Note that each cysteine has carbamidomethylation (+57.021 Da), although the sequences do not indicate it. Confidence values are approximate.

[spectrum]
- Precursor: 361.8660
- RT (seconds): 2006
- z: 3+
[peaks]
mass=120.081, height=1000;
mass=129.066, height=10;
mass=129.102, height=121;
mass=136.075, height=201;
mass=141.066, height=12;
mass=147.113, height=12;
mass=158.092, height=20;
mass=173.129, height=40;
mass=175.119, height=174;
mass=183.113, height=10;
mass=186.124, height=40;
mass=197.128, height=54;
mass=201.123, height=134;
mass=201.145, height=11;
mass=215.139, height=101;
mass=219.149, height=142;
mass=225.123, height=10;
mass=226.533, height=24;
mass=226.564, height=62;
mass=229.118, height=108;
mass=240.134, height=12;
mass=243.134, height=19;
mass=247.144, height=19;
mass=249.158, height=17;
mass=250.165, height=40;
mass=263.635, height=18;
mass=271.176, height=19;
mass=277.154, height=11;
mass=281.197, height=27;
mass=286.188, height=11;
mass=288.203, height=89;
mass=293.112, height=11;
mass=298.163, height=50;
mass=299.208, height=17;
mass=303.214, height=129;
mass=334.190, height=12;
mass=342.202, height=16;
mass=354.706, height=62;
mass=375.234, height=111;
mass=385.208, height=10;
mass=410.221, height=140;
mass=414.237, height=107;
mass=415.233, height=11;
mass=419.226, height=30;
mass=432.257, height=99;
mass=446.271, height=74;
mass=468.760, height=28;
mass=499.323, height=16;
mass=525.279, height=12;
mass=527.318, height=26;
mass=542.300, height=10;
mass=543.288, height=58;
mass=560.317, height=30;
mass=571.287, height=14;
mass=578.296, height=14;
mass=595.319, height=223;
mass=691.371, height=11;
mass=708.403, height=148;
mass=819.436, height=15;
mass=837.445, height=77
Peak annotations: immonium F 120.081, y4 595.319, immonium Y 136.075, y1 175.119, y5 708.403, a2 219.149, y6-18^2 410.221, internal-VE-28 201.123, y2 303.214, internal-VE 229.118, internal-EL-28 215.139, y3 432.257, y6 837.445, y5^2 354.706, y4^2 298.163, y6^2 419.226, y7^2 468.760, y1-17 158.092, b2 247.144, internal-EL 243.134, internal-LY-28 249.158, internal-VEL 342.202, y6-18 819.436, y4-17 578.296, y2-17 286.188, internal-YE 293.112, internal-LY 277.154, y3-17 415.233, y5-17 691.371, internal-EL-18 225.123
Candidate sequences:
* FVELYEKR: 99%
Chemical formula: C51H78N12O14
Intensity explained: 73%
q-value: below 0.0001
From protein: Amino acid/amide ABC transporter substrate-binding protein, HAAT family (Ferpe_1258, H9UCU5)
Position in protein: 282-289
Organism: Fervidobacterium pennivorans

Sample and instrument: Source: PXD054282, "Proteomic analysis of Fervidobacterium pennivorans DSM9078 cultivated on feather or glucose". Biological source: Fervidobacterium pennivorans DSM 9078. Recorded for this sample: strain: DSM 9078; genome: CP003260. Proteolytic enzyme: trypsin. Instrument: Orbitrap Exploris 480.